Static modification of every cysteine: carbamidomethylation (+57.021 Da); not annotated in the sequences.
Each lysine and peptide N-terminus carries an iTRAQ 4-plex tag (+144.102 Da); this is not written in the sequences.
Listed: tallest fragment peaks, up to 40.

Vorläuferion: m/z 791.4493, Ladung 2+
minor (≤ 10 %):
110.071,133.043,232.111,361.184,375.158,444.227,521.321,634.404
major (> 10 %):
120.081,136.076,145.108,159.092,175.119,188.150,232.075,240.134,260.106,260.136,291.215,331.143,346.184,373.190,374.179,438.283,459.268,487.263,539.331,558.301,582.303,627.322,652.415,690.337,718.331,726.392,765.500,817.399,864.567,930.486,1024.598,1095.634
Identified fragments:
y1 +K: 291.215
y2 +F: 438.283
y3 +T: 539.331
y4 +L: 652.415
y5 +I: 765.500
y6 +V: 864.567
y7 +C: 1024.598
y8 +A: 1095.634
b1 +D: 260.136
b2 +N: 374.179
b3 +I: 487.263
b4 +A: 558.301
b5 +C: 718.331
b6 +V: 817.399
b7 +I: 930.486
y3-H2O: 521.321
y4-H2O: 634.404
a2: 346.184
a3: 459.268
a5: 690.337
int(AC): 232.075
int(CV-CO): 232.111
int(CV): 260.106
int(ACV): 331.143
int(CVI): 373.190
int(IACV): 444.227
imm(F): 120.081
imm(C(cam)): 133.043
whole tag: 145.108
Candidate: DNIACVILTFK (firm, 99%)
Mods: only the fixed ones | Formula: C66[13C]6H120N16[15N]2O19S | Calculated monoisotopic mass: 1580.8840 Da | Mass error: +0.0 ppm | Share of listed intensity explained: 85% | Backbone bonds with an ion: 10 of 10 | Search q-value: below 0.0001 | Order not fixed by the main ion series: none

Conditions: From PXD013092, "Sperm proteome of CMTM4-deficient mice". The sample originates from Mus musculus. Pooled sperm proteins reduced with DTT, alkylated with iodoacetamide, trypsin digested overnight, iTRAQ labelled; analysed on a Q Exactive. Conditions of this sample: material: sperm; itraq mix: Cmtm4 knockout and wild type. Proteins were subjected to digestion with trypsin. For these measurements the instrument was Q Exactive.